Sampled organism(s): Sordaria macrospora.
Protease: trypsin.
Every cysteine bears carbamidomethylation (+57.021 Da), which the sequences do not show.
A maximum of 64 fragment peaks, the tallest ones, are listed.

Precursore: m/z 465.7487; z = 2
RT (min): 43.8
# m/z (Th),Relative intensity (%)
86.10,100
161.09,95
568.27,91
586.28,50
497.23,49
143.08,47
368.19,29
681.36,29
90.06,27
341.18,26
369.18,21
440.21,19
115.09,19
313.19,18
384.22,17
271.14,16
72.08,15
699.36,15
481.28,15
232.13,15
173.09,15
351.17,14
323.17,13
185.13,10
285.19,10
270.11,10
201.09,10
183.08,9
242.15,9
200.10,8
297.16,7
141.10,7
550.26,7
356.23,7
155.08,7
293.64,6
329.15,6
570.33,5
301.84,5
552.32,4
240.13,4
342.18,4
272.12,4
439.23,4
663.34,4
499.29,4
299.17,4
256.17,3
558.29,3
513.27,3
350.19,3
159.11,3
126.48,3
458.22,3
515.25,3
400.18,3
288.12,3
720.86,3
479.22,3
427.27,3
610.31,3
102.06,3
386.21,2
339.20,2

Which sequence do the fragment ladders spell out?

The precursor ion at m/z 465.7487 carries charge 2+, so its neutral mass is 929.483 Da.

With water plus a proton (19.018) as the starting point, the y ladder from the C-terminus reads:
y1 90.06: +71.04 = A
y2 161.09: +71.03 = A
y3 232.13: +71.04 = A
Gap from the last y ion to MH+: 698.36 = residues left unassigned

Series: b; read from: N-terminus; start: a proton (1.007):
b2 201.09: +200.08 = tentatively A + E, order unknown
b3 288.12: +87.03 = S
b5 458.22: +170.10 = tentatively A + V, or G + L/I, order unknown
b6 515.25: +57.03 = G
b7 586.28: +71.03 = A
b8 699.36: +113.08 = L/I
MH+ minus water minus the last b ion: 213.12 = tentatively G + R, or N + V, order unknown

So far the sequence reads <gap 200.08>S<gap 170.10>GALAAA, with masses in place of the unread parts. Any L could be I.

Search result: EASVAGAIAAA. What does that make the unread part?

The gap of 200.08 is EA, calculated 200.080.
The gap of 170.10 is VA, calculated 170.106.
Total: 929.482 Da calculated, 929.483 Da from the precursor.

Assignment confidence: 99%
Annotated peaks:
m/z 72.08: imm(V)
m/z 86.10: imm(L/I)
m/z 90.06: y1
m/z 102.06: a1
m/z 143.08: y2-H2O
m/z 161.09: y2
m/z 173.09: a2
m/z 183.08: b2-H2O
m/z 185.13: internal-AI
m/z 200.10: internal-AGA
m/z 201.09: b2
m/z 232.13: y3
m/z 242.15: internal-GAI
m/z 256.17: internal-AIA
m/z 270.11: b3-H2O
m/z 288.12: b3
m/z 299.17: internal-VAGA
m/z 313.19: internal-AGAI
m/z 369.18: b4-H2O
m/z 440.21: b5-H2O
m/z 458.22: b5
m/z 497.23: b6-H2O
m/z 515.25: b6
m/z 568.27: b7-H2O
m/z 586.28: b7
m/z 681.36: b8-H2O
m/z 699.36: b8